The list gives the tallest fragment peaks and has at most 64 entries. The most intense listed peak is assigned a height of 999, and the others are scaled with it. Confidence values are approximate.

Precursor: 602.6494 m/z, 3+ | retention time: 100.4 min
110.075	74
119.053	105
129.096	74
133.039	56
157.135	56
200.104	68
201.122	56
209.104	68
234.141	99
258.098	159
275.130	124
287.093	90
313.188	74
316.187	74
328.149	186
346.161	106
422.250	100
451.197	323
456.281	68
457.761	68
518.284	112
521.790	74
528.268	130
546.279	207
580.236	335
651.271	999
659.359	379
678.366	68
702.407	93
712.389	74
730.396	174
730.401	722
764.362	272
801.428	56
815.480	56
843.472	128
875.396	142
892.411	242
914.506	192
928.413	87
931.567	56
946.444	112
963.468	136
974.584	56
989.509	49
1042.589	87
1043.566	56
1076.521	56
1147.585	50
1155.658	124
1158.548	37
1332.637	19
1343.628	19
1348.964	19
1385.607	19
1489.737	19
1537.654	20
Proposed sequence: HHASLIALAQIAEGC(+57.02)SK (confidence 99%)
Formula: C77H128N24O24S
Calculated monoisotopic mass: 1804.9254 Da
Intensity explained: 80%
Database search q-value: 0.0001
Precursor neutral mass: 1804.926 Da
Order taken from the database: S4-L5, G14-C15, S16-K17
Fragment ions: 200.104 [int AQ] | 201.122 [int SL] | 209.104 [int HA] | 234.141 [y2] | 275.130 [b2] | 313.188 [int LAQ] | 328.149 [b3-18] | 346.161 [b3] | 422.250 [b8^2+] | 451.197 [y4] | 457.761 [b9^2+] | 518.284 [a5] | 521.790 [b10^2+] | 528.268 [b5-18] | 546.279 [b5] | 580.236 [y5] | 651.271 [y6] | 659.359 [b6] | 678.366 [b13^2+] | 712.389 [b7-18] | 730.401 [b7] | 764.362 [y7] | 815.480 [a8] | 843.472 [b8] | 875.396 [y8-17] | 892.411 [y8] | 914.506 [b9] | 946.444 [y9-17] | 963.468 [y9] | 1042.589 [b10] | 1076.521 [y10] | 1147.585 [y11] | 1155.658 [b11]

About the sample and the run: This sample is of Arabidopsis thaliana origin. enzyme=trypsin. Mass spectrometer: TripleTOF 5600.